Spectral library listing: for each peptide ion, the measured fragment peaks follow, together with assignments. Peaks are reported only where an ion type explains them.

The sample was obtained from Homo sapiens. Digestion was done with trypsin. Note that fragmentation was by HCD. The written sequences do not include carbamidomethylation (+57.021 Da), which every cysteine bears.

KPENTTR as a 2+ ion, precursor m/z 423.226
(717.353,100) <y6>;
(700.327,6) <y6-NH3>;
(620.302,21) <y5>;
(491.257,15) <y4>;
(474.228,2) <y4-NH3>;
(414.710,25) <precursor-NH3^2>;
(414.222,9) <precursor-H2O^2>;
(377.214,2) <y3>;
(359.180,25) <y6^2>;
(350.178,2) <y6-H2O^2>;
(337.186,2) <b3-H2O>;
(227.102,2) <internal PE>;
(226.155,4) <b2>;
(209.128,2) <b2-NH3>;
(175.119,14) <y1>;
(158.092,2) <y1-NH3>;
(101.108,4) <a1>
Assignment confidence: 99%

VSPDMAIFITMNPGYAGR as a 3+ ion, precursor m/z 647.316
(1226.589,11) <y11>;
(1079.529,11) <y10>;
(966.447,36) <y9>;
(949.415,4) <y9-NH3>;
(865.398,24) <y8>;
(861.426,4) <b8>;
(734.359,46) <y7>;
(717.334,6) <y7-NH3>;
(714.357,8) <b7>;
(675.315,22) <internal PDMAIF>;
(620.315,100) <y6>;
(603.288,5) <y6-NH3>;
(601.266,7) <b6>;
(530.231,3) <b5>;
(528.251,16) <internal PDMAI>;
(523.264,22) <y5>;
(466.244,10) <y4>;
(415.163,24) <internal PDMA>;
(347.139,6) <internal TMN>;
(344.128,16) <internal PDM>;
(332.198,4) <internal AIF>;
(318.146,3) <internal PGY>;
(316.172,3) <internal MAI>;
(310.661,20) <y6^2>;
(300.118,2) <internal SPD>;
(261.159,6) <internal IF>;
(246.092,4) <internal MN>;
(233.165,9) <internal IF-CO>;
(233.097,7) <internal TM>;
(232.141,4) <y2>;
(213.088,17) <internal PD>;
(212.104,3) <internal NP>;
(205.100,9) <internal TM-CO>;
(203.086,2) <internal MA>;
(187.107,13) <b2>;
(185.093,3) <internal SP>;
(175.119,8) <y1>;
(159.113,15) <a2>;
(157.097,6) <internal SP-CO>;
(136.076,14) <Y immonium>;
(120.081,36) <F immonium>;
(104.053,20) <M immonium>
Assignment confidence: 99%

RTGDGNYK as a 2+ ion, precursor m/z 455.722
(764.333,27) <b7>;
(736.343,63) <a7>;
(601.268,80) <b6>;
(487.228,31) <b5>;
(481.244,13) <y4>;
(447.212,16) <precursor-NH3^2>;
(430.204,40) <b4>;
(310.178,15) <y2>;
(147.113,70) <y1>;
(136.076,100) <Y immonium>;
(130.086,57) <y1-NH3>;
(129.102,99) <y1-H2O>;
(112.087,13) <R-NH3 immonium>
Assignment confidence: 95%